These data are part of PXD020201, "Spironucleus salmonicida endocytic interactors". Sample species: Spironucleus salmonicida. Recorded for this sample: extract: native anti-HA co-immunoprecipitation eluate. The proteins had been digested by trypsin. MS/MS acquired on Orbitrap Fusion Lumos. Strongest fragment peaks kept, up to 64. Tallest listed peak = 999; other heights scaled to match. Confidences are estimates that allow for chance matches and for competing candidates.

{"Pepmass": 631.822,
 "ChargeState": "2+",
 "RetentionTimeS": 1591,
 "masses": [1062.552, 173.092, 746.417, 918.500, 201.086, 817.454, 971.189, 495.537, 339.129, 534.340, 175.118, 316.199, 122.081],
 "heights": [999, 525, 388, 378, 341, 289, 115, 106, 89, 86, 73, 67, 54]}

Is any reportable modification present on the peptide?
The answer is no.

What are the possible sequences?
AEGSTADPFVLR (almost certain, 99%)

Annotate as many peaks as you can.
173.092 is a2, 175.118 is y1, 201.086 is b2, 534.340 is y4, 746.417 is y6, 817.454 is y7, 918.500 is y8, 1062.552 is y10

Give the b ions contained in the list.
b2.

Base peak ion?
It is y10 at m/z 1062.552: the last 10 residues (GSTADPFVLR), charge 1+.

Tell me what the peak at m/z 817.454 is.
m/z 817.454 is y7: the last 7 residues (ADPFVLR), charge 1+.